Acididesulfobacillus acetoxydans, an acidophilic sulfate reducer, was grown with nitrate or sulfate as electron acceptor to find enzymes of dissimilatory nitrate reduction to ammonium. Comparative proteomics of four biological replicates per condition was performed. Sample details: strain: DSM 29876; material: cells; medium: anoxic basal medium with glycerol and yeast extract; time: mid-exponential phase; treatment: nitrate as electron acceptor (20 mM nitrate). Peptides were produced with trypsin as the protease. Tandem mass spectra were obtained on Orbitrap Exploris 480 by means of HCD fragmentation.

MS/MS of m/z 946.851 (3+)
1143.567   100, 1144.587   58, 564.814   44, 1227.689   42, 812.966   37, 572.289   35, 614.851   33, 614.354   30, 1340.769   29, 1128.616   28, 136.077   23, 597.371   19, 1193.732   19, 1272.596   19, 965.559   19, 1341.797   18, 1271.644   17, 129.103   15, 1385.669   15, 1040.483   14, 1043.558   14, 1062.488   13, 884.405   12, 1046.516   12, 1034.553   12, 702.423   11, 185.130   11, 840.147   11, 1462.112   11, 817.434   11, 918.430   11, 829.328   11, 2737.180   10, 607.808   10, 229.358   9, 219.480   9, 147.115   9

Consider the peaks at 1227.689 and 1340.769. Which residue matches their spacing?
Taking the difference yields 113.080, in agreement with leucine or isoleucine (L/I), residue mass 113.084.

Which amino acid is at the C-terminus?
Residue: lysine (K).

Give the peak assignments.
y1 at 147.115; y6 at 702.423; y7 at 817.434; y9 at 1046.516; y10 at 1143.567; y10(2+) at 572.289; y11(2+) at 607.808; y12 at 1271.644; y13 at 1385.669; b2 at 185.130; b10 at 965.559; b11 at 1128.616; b11(2+) at 564.814; b12 at 1227.689; b12(2+) at 614.354; b13 at 1340.769; b16(2+) at 812.966; y1-H2O at 129.103; Y immonium at 136.077; b12(2+) M+1 at 614.851

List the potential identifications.
ALLAARPTGNYVILNGAPNDDNSLQIK
Posterior probability: 99%

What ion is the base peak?
At m/z 1143.567: y10, corresponding to the last 10 residues (PNDDNSLQIK), charge 1+.

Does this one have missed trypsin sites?
The peptide contains none.

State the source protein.
D-xylose-binding periplasmic protein (DEACI_0416, A0A8S0X3E0), residues 159 to 185.

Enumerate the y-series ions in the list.
y1, y6, y7, y9, y10, y11, y12 and y13.